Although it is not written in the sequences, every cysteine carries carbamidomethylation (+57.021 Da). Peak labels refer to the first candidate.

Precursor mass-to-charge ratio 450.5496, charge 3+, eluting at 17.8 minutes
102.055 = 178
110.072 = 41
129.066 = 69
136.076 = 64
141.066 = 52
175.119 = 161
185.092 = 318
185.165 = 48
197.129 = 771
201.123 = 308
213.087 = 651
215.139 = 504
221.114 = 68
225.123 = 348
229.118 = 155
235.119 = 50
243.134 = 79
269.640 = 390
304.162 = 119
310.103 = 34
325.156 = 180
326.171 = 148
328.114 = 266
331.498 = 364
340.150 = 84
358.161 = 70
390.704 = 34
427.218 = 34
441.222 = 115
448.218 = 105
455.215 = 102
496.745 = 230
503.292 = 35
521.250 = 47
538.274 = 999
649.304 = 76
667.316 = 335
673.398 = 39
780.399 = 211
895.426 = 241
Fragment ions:
175.119 y1
304.162 y2
441.222 y3
221.114 y3^2+
538.274 y4
269.640 y4^2+
667.316 y5
780.399 y6
390.704 y6^2+
895.426 y7
448.218 y7^2+
496.745 y8^2+
331.498 y8^3+
243.134 b2
358.161 b3
455.215 b4
521.250 y4-NH3
649.304 y5-H2O
325.156 y5-H2O^2+
225.123 b2-H2O
340.150 b3-H2O
102.055 a1
215.139 a2
427.218 a4
185.092 int(DP-CO)
201.123 int(LD-CO)
213.087 int(DP)
229.118 int(LD)
235.119 int(PH)
326.171 int(LDP)
328.114 int(DPD)
110.072 imm. H
Match: ELDPDIEPHER - confident, 99%
Modified residues: none; Chemical formula: C57H88N16O22; Calculated mass: 1348.6259 Da; Mass error: +0.8 ppm; Explained intensity: 86%; Organism: Myxococcus xanthus; Order taken from the database: E1-L2

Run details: The sample under study is from Myxococcus xanthus DK 1622. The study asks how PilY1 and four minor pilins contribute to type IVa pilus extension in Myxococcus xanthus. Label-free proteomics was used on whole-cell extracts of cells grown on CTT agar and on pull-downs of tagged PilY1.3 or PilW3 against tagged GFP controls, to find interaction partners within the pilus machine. Conditions of this sample: strain: DK1622 derivative. The peptides come from proteins digested with trypsin. Spectra from Q Exactive.